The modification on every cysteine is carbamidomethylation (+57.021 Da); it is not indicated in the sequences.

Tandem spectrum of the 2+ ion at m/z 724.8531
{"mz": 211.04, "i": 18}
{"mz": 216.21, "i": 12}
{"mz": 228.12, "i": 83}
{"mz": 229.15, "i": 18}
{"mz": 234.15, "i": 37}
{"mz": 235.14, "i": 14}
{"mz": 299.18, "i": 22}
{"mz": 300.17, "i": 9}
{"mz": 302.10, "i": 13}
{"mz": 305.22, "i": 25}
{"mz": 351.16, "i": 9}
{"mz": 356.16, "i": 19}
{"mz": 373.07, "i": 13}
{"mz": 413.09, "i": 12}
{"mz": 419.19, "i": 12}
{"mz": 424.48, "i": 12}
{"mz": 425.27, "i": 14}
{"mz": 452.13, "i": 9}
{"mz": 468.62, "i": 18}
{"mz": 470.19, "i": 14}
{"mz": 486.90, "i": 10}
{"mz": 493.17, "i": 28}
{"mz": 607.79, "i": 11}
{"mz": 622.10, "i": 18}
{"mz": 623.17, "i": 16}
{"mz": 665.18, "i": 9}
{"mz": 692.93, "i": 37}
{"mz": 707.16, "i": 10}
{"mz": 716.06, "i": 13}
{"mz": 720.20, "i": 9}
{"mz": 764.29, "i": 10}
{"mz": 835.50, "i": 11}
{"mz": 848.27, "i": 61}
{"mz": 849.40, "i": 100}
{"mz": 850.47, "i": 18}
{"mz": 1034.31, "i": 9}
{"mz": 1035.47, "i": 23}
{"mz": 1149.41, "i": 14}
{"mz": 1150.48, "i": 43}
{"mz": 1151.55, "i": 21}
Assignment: SM[+15.9949]GQGHAVFVNASK
Certainty: highly likely, 90%
PTMs: oxidation on M2
Precursor error: +2.7 ppm
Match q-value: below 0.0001
From protein: High-affinity zinc uptake system protein ZnuA (znuA, O34966)
Neutral mass: 1447.692 Da
Order taken from the database: S1-M2, G3-G5, F9-V10, S13-K14
Peak identities:
y2 234.15
y3 305.22
y4 419.19
y6 665.18
y7 764.29
y8 835.50
y9^2 486.90
y12^2 607.79
y2-18 216.21
p-18^2 716.06

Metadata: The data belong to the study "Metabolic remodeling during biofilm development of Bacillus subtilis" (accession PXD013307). The sample analysed here came from Bacillus subtilis subsp. subtilis NCIB 3610 = ATCC 6051 = DSM 10. The sample: strain: NCIB 3610; material: pellicle biofilm cells; time: 28 h. Protease used: trypsin. Peptides were fragmented with HCD. Low-resolution MS/MS; allow 0.5 m/z on fragment masses.